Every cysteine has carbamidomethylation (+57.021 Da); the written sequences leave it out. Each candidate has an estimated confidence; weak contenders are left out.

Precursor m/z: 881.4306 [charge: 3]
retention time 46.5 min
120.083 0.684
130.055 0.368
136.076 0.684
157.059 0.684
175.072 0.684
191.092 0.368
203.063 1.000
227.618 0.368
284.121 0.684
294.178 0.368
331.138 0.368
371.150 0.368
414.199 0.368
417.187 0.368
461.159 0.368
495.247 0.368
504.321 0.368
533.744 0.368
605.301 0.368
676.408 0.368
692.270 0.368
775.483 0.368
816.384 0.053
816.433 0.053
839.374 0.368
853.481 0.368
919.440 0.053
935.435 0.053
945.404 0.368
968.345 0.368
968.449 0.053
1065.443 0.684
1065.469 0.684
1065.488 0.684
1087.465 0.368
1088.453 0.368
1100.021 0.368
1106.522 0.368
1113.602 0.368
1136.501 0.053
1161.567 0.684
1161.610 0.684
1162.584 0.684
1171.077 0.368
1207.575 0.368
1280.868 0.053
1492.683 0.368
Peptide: DSVDSSTLEFNSAKPSDSVTAPIFK
How sure: high, 90%
Modifications: none
Error: -2.2 ppm
Matched intensity: 37%
Bond coverage: 10 of 24
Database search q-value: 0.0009
Protein match: Peptidase A1 domain-containing protein (VitviT2T_025911, A0ABY9DKU4)
Protein positions: 310-334
Measured neutral mass: 2641.270 Da
Order not shown by the fragments: D1-S2, S5-T7, E9-K14, P15-S18, T20-A21, P22-I23, F24-K25
Fragment annotation: y2 = 294.178 | y4 = 504.321 | y6 = 676.408 | y7 = 775.483 | y11 = 1161.610 | y17(2+) = 919.440 | y21(2+) = 1113.602 | y22(2+) = 1171.077 | b2 = 203.063 | b7 = 692.270 | y22-NH3(2+) = 1162.584 | b3-H2O = 284.121 | a2 = 175.072 | imm F = 120.083

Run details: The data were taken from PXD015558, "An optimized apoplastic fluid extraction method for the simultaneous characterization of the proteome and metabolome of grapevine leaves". Sample organism: Vitis vinifera. Recorded for this sample: material: leaf apoplastic fluid; extract: apoplastic proteins, methanol/ammonium acetate precipitated, in-gel trypsin digest. The peptides come from proteins digested with trypsin. The instrument used was TripleTOF 6600.